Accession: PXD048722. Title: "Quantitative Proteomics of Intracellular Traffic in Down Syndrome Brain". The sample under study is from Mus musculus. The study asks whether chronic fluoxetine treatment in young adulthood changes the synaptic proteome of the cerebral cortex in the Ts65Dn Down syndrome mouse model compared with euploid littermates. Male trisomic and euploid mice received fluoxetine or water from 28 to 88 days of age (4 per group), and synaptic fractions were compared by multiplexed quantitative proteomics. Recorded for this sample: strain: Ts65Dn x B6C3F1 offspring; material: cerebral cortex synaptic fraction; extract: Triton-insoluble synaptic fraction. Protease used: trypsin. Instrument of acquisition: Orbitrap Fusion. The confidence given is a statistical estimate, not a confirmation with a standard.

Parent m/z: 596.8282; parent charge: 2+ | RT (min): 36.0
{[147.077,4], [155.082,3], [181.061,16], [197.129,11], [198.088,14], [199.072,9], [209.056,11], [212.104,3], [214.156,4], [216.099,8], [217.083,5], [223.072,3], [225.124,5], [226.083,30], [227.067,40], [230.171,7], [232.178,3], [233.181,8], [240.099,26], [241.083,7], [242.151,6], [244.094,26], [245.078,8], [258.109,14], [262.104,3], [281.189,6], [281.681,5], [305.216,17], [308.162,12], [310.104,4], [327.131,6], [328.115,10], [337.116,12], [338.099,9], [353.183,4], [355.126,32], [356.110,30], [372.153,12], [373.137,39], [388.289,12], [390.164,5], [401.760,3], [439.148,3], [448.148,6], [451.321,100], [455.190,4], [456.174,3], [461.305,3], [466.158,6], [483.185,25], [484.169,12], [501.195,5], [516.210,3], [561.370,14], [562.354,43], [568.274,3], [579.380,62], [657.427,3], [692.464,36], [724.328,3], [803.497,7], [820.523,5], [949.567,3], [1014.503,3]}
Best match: QDEQLQK[TMTpro]
Certainty: 0.99
Other candidates: nothing close
PTMs: a TMTpro tag on K7
Calculated mass: 1191.6420 Da
Precursor mass error: -0.1 ppm
Explained intensity: 71%
Organism: Mus musculus
Observed mass: 1191.642 Da
Residues whose order the peaks leave open: Q1-D2
Peak labels:
- 214.156: QL-CO internal
- 216.099: a2
- 217.083: DE-CO internal
- 226.083: b2-H2O
- 227.067: b2-NH3
- 240.099: EQ-H2O internal
- 242.151: QL internal
- 244.094: b2
- 245.078: DE internal
- 258.109: EQ internal
- 305.216: cleaved tag
- 355.126: b3-H2O
- 356.110: b3-NH3
- 373.137: b3
- 451.321: y1
- 483.185: b4-H2O
- 484.169: b4-NH3
- 501.195: b4
- 561.370: y2-H2O
- 562.354: y2-NH3
- 579.380: y2
- 692.464: y3
- 724.328: b6-H2O
- 803.497: y4-NH3
- 820.523: y4
- 949.567: y5